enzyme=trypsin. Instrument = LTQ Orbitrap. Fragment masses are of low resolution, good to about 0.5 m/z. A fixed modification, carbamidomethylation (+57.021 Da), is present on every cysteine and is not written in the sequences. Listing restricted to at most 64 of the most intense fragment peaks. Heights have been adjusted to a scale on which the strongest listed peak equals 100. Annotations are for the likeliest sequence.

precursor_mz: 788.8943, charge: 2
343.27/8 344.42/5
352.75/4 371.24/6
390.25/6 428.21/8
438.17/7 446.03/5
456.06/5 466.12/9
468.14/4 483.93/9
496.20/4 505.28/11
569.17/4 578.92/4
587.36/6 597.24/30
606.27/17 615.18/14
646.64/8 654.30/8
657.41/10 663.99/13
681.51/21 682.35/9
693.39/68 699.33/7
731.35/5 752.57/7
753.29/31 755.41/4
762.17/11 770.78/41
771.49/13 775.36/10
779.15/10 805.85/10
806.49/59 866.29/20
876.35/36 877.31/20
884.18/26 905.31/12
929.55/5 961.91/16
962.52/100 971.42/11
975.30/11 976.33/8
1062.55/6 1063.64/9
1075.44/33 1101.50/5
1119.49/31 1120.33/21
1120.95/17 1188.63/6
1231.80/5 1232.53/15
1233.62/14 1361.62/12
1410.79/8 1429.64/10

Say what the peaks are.
371.24 (b4-H2O) | 390.25 (y3) | 505.28 (y4) | 587.36 (a6) | 597.24 (b6-H2O) | 606.27 (y5) | 615.18 (b6) | 654.30 (b7-H2O) | 693.39 (y6) | 753.29 (b8-H2O) | 771.49 (b8) | 806.49 (y7) | 905.31 (y8) | 962.52 (y9) | 971.42 (b10) | 1075.44 (y10) | 1188.63 (y11) | 1429.64 (y14-H2O)

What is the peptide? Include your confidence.
EDGSLIGVLSTDQSR (0.99)